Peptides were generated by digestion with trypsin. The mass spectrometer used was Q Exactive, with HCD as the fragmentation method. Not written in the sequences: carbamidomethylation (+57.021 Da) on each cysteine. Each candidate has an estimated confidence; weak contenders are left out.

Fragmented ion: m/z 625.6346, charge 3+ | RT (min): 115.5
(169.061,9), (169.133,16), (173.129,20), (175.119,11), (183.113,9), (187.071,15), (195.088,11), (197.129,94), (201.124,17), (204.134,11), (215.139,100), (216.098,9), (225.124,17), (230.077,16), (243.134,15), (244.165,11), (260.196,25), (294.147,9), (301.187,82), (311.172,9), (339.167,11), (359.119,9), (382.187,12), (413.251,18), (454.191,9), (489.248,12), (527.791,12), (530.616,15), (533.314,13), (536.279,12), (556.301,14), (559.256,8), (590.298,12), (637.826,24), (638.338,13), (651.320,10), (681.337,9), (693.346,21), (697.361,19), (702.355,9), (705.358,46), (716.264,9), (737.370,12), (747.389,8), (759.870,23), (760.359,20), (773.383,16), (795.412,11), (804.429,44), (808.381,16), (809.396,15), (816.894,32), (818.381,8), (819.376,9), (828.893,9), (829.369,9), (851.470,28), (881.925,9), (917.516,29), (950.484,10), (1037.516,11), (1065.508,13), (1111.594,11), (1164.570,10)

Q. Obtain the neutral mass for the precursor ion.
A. By the relation M = (m/z − 1.00728) × 3, M is 1873.882 Da.

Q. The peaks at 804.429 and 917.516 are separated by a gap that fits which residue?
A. Peak-to-peak difference 113.087; matches leucine or isoleucine (L/I), residue mass 113.084.

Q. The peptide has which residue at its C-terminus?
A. Lysine, i.e. K.

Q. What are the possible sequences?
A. EINDEYGHLVGDCILK (confidence 99%)

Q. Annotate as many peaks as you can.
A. 195.088 is int. GH, 215.139 is a2, 225.124 is b2-H2O, 230.077 is int. ND, 243.134 is b2, 260.196 is y2, 339.167 is b3-H2O, 359.119 is int. NDE, 454.191 is b4-H2O, 527.791 is y9(2+), 533.314 is y4, 556.301 is y10(2+), 637.826 is y11(2+), 693.346 is y12-H2O(2+), 702.355 is y12(2+), 705.358 is y6, 759.870 is y13(2+), 804.429 is y7, 808.381 is y14-NH3(2+), 816.894 is y14(2+), 917.516 is y8, 1111.594 is y10